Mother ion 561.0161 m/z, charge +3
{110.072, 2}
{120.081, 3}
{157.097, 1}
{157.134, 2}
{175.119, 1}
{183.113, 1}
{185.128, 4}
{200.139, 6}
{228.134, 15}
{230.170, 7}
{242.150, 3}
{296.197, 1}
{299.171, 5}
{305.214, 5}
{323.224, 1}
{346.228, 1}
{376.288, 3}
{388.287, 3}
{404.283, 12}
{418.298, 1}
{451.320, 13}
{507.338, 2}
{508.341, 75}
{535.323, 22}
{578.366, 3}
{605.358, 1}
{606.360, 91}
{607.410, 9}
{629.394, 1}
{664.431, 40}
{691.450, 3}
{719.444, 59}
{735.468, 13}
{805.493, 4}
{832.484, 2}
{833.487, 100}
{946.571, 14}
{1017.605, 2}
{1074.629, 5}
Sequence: (+304.21)-VMAINLAGVGK(+304.21) (99%)
Molecular formula: C63[13C]14H135N15[15N]4O19S
Backbone bonds with an ion: 10 of 10
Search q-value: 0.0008
Protein match: Titin (TTN, A0A9F5I8Y1)
Residues: 19544-19554
Precursor neutral mass: 1680.026 Da
Order not shown by the fragments: none
Matched peaks: 833.49 = b5; 606.36 = b3; 508.34 = y2; 719.44 = b4; 664.43 = y4; 535.32 = b2; 228.13 = int. IN; 946.57 = b6; 735.47 = y5; 451.32 = y1; 404.28 = b1; 607.41 = y3; 200.14 = int. IN-CO; 1074.63 = b8; 305.21 = whole tag; 299.17 = int. AIN; 805.49 = a5; 185.13 = int. AI; 376.29 = a1; 242.15 = int. LAG; 691.45 = a4; 578.37 = a3; 1017.61 = b7; 157.13 = int. AI-CO; 157.10 = int. GV

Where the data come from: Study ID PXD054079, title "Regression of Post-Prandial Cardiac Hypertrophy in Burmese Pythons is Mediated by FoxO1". Species sampled: Python bivittatus. Recorded for this sample: material: heart ventricle tissue; mixed: pooled feeding timepoints (TMT multiplex). Proteolysis was carried out with trypsin. Mass spectrometer: Q Exactive HF-X. Where isotope peaks gave a fragment's charge, it was converted to its singly charged m/z.